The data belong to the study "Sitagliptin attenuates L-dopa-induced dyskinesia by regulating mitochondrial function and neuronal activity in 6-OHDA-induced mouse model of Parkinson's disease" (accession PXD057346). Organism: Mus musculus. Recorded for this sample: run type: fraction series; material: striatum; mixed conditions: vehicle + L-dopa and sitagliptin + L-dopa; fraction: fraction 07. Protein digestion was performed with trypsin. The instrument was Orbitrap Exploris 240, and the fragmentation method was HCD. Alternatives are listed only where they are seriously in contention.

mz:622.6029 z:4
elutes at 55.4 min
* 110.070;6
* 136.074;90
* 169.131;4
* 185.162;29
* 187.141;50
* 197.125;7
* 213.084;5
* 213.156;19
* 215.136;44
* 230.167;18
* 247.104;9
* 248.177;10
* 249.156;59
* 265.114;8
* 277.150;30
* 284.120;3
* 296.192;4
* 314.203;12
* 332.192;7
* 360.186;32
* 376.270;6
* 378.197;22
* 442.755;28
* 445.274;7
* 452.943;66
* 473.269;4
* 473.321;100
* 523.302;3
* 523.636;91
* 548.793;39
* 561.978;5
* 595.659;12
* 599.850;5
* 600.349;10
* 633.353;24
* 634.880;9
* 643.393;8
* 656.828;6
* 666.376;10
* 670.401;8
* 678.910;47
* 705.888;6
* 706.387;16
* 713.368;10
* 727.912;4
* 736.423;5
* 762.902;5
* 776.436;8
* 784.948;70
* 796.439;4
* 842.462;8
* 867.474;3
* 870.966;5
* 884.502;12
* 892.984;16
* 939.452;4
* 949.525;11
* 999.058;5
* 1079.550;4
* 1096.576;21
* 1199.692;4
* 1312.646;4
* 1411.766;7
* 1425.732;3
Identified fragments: y1 +K[+229.1629] at 376.270; y2 +P at 473.321; y7++ at 643.393; y8++ +A at 678.910; y8+++ at 452.943; y9++ +D at 736.423; y10++ +P at 784.948; y10+++ at 523.636; y11++ +D at 842.462; y11+++ at 561.978; y12++ +T at 892.984; y12+++ at 595.659; y13++ +L at 949.525; y13+++ at 633.353; y14++ +V at 999.058; y14+++ at 666.376; b2 +LY at 277.150; b3 +T at 378.197; y7-NH3++ at 634.880; y8-NH3++ at 670.401; y9-NH3++ at 727.912; y10-NH3++ at 776.436; b3-H2O at 360.186; b4-H2O at 473.269; b14-H2O++ at 762.902; a2 at 249.156; internal-LV-CO at 185.162; internal-TL-CO at 187.141; internal-TL-H2O at 197.125; internal-DP at 213.084; internal-LV at 213.156; internal-TL at 215.136; internal-YT-H2O at 247.104; internal-YT at 265.114; internal-PDA at 284.120; internal-TLV-H2O at 296.192; internal-TLV at 314.203; Y immonium at 136.074; whole tag at 230.167
Candidate sequences:
* LYTLVLTDPDAPSRK[+229.1629]DPK[+229.1629]	99%
Mods: a TMT 6/10/11-plex tag on K15 and a TMT 6/10/11-plex tag on K18
Elemental formula: C107[13C]8H189N25[15N]2O33
Mass error: -13.1 ppm
Protein: Phosphatidylethanolamine-binding protein 1 (Pebp1, P70296)
Location: 63-80
Precursor neutral mass: 2486.382 Da
Residues the ladder does not order: L1-Y2, P12-D16